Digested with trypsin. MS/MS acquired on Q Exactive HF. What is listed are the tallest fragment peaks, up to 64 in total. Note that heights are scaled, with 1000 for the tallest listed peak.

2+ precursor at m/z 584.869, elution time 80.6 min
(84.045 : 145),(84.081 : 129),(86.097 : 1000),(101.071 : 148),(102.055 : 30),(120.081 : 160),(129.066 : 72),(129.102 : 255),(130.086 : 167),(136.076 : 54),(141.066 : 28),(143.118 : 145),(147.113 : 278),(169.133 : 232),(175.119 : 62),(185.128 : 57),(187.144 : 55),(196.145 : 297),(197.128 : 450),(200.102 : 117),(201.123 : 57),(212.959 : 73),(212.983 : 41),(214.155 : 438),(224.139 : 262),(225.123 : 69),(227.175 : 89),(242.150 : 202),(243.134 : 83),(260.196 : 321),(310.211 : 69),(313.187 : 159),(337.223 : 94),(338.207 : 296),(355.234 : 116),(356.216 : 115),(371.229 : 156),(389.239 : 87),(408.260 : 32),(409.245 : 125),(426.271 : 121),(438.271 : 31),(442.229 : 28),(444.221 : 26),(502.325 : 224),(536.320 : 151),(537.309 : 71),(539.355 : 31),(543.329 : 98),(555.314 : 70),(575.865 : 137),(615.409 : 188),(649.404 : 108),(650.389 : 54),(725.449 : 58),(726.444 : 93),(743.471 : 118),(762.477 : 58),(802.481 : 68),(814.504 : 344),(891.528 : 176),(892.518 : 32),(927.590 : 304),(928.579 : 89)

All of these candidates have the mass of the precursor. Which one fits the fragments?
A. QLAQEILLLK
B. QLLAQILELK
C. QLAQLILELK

The peptide is QLLAQILELK (B). The b and y ion matches total 5 for A, 11 for B and 8 for C.

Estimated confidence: 0.99
Labelled peaks: 84.045 (imm(E-18)), 84.081 (imm(K-17)), 86.097 (imm(L/I)), 101.071 (a1), 102.055 (imm(E)), 129.102 (y1-18), 130.086 (y1-17), 147.113 (y1), 185.128 (LA internal), 200.102 (AQ internal), 214.155 (a2), 224.139 (b2-18), 225.123 (b2-17), 227.175 (LL internal), 242.150 (b2), 243.134 (LE internal), 260.196 (y2), 313.187 (LAQ internal), 337.223 (b3-18), 338.207 (b3-17), 355.234 (b3), 356.216 (ILE internal), 371.229 (y3-18), 389.239 (y3), 408.260 (b4-18), 409.245 (b4-17), 426.271 (b4), 502.325 (y4), 536.320 (b5-18), 537.309 (b5-17), 575.865 (parent-18^2), 615.409 (y5), 649.404 (b6-18), 650.389 (b6-17), 725.449 (y6-18), 726.444 (y6-17), 743.471 (y6), 814.504 (y7), 891.528 (b8-18), 892.518 (b8-17), 927.590 (y8)